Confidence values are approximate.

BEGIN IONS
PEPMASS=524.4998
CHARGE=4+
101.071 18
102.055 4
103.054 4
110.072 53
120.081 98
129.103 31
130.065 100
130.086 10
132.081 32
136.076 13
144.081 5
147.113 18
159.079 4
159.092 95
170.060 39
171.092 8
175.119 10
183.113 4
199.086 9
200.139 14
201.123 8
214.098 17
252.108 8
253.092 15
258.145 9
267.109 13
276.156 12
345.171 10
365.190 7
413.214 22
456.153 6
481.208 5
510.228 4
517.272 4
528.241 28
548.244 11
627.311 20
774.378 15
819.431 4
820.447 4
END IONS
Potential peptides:
#1 WWDNLNHLNQFVDHEK, probability 90%
Calculated monoisotopic mass: 2093.9708 Da | Explained intensity: 62% | Cleavages seen: 6 of 15 | Protein: Isopentenyl-diphosphate Delta-isomerase 1 (IDI1, Q13907) | Protein positions: 208-223 | Neutral mass: 2093.970 Da
Fragment annotation: 120.081 imm. F; 159.092 imm. W; 110.072 imm. H; 129.103 y1-H2O; 528.241 y4; 413.214 y3; 627.311 y5; 147.113 y1; 101.071 imm. Q; 253.092 DH internal; 774.378 y6; 267.109 HE internal; 276.156 y2; 130.086 y1-NH3; 345.171 a2; 258.145 y2-H2O; 252.108 NH internal; 365.190 LNH internal; 481.208 VDHE internal; 510.228 y4-H2O; 102.055 imm. E

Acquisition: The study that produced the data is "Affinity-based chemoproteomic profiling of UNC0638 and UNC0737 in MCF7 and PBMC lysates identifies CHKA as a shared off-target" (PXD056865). Organism(s): Homo sapiens. Recorded for this sample: strain: MCF7; material: whole cell lysate; extract: affinity pull-down on immobilised UNC0965 (biotinylated UNC0638). Digestion was done with trypsin. Measured on Q Exactive. Peaks come from MaxQuant's processed lists, in which most multiply charged fragments are given as 1+.